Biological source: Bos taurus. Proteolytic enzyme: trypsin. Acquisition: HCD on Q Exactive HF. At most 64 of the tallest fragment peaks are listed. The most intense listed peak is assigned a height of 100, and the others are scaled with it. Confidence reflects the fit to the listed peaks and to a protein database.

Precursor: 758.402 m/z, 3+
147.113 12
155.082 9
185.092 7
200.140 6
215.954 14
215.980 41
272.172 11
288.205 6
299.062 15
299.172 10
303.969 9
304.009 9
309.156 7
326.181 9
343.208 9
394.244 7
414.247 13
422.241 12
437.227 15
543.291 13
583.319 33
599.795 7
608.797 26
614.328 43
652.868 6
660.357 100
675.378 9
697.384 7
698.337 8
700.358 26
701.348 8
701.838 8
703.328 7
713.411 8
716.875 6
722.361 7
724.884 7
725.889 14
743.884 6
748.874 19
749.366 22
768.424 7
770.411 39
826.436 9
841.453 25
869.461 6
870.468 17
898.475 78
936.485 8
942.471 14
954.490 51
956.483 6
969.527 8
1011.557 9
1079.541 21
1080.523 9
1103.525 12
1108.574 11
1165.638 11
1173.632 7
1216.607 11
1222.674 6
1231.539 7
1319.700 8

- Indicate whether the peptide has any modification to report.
  No modifications to list.

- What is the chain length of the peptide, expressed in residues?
  A total of 25 residues.

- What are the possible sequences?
  GAKPETLAGEPGPGLGAGVAEAAPR
Confidence: high

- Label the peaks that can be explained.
  155.082 internal PG, 200.140 internal AK, 272.172 y2, 299.172 internal GLGA, 309.156 internal PGPG, 326.181 y3-NH3, 343.208 y3, 414.247 y4, 422.241 internal PGPGL, 543.291 y5, 583.319 y13++, 614.328 y6, 660.357 y15++, 697.384 b7, 716.875 b16++, 724.884 y16++, 743.884 b17-NH3++, 768.424 b8, 770.411 y8, 841.453 y9, 898.475 y10, 936.485 b10-H2O, 954.490 b10, 1011.557 y11, 1108.574 b12, 1165.638 y13, 1222.674 y14, 1319.700 y15

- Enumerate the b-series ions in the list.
  b7, b8, b10, b12 and b16.

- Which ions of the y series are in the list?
  y2, y3, y4, y5, y6, y8, y9, y10, y11, y13, y14, y15 and y16.

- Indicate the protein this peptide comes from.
  Reticulon (RTN1, E1BP30), residues 37 to 61.

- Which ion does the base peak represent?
  m/z 660.357 is due to y15++, that is, the last 15 residues (PGPGLGAGVAEAAPR), charge 2+.